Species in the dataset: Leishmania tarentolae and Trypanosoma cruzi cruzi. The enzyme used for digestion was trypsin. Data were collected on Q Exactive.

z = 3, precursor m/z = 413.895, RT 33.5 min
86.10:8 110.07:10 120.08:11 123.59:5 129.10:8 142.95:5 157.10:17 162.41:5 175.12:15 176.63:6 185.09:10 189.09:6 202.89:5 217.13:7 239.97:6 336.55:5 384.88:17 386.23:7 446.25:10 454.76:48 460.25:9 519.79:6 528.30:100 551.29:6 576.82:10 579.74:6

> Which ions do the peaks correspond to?
175.12	y1 +R
386.23	y6²⁺
454.76	y7²⁺ +H
528.30	y8²⁺ +F
576.82	y9²⁺ +P
384.88	y9³⁺
185.09	b2 +SP
446.25	y7-NH3²⁺
519.79	y8-NH3²⁺
157.10	a2
86.10	imm(L/I)
110.07	imm(H)
120.08	imm(F)

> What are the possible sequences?
SPFHRQQIAR [secure, 99%]